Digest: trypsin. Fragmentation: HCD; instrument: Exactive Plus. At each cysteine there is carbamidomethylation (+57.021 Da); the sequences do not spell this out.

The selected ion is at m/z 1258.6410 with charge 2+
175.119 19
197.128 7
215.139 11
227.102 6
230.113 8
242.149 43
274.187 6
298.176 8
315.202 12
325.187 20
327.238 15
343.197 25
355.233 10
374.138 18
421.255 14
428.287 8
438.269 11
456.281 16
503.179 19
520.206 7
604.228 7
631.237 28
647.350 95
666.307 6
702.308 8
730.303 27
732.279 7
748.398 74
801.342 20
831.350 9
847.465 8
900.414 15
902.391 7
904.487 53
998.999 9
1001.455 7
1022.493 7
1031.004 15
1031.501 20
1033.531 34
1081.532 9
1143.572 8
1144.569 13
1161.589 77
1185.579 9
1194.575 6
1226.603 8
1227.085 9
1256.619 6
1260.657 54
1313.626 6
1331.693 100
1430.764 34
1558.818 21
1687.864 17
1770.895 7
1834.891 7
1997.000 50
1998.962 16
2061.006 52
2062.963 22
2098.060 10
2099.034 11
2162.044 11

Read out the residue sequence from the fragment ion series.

Precursor at m/z 1258.6410 and 2+, hence neutral mass 2515.267 Da.

y ions: C-terminus first, starting mass water plus a proton (19.018):
y1 175.119: +156.101 = R
y2 274.187: +99.068 = V
y3 421.255: +147.068 = F
y5 647.350: +226.095 = possibly E + P
y6 748.398: +101.048 = T
y7 847.465: +99.067 = V
y8 904.487: +57.022 = G
y9 1033.531: +129.044 = E
y10 1161.589: +128.058 = Q
y11 1260.657: +99.068 = V
y12 1331.693: +71.036 = A
y13 1430.764: +99.071 = V
y14 1558.818: +128.054 = Q
y15 1687.864: +129.046 = E
y16 1834.891: +147.027 = M(+15.99)
y18 2061.006: +226.115 = possibly E + P
y19 2162.044: +101.038 = T
The gap from the last y ion to the whole peptide (MH+) is 354.23, which corresponds to a gap (residues unknown)

b series, N-terminal end first, starting from the mass of a proton (1.007):
b(n) 242.149: +241.142 = possibly L/I + Q
b(n) 355.233: +113.084 = L/I
b(n) 456.281: +101.048 = T
b(n) 1185.579: +729.298 = a gap (residues unknown)
b(n) 1256.619: +71.040 = A

Partial sequence: {241.142}LT{226.115}M[Oxidation]EQVAVQEGVT{226.095}FVR. Any L could be I.

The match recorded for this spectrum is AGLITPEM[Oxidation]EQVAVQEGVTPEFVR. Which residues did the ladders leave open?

The gap of 241.142 is AGL, calculated 241.143.
The gap of 226.115 is PE, calculated 226.095.
The gap of 226.095 is PE, calculated 226.095.
Whole peptide: calculated 2515.263 Da, measured 2515.267.

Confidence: firm
Identified fragments: y1 at 175.119 | int IT-H2O at 197.128 | int IT at 215.139 | int PE at 227.102 | b3 at 242.149 | y2 at 274.187 | int VTP at 298.176 | a4 at 327.238 | b4 at 355.233 | int PEM[Oxidation] at 374.138 | y3 at 421.255 | a5 at 428.287 | b5-H2O at 438.269 | b5 at 456.281 | int PEM[Oxidation]E at 503.179 | int PEM[Oxidation]EQ at 631.237 | y5 at 647.350 | int PEM[Oxidation]EQV at 730.303 | y6 at 748.398 | y7 at 847.465 | y8 at 904.487 | y18-CH4SO++ at 998.999 | y18-NH3++ at 1022.493 | y18++ at 1031.004 | y18++ isotope at 1031.501 | y9 at 1033.531 | y19++ at 1081.532 | y10-H2O at 1143.572 | y10-NH3 at 1144.569 | y10 at 1161.589 | b11 at 1185.579 | b12 at 1256.619 | y11 at 1260.657 | y12 at 1331.693 | y13 at 1430.764 | y14 at 1558.818 | y15 at 1687.864 | y16-CH4SO at 1770.895 | y16 at 1834.891 | y18-CH4SO at 1997.000 | y18 at 2061.006 | y19 at 2162.044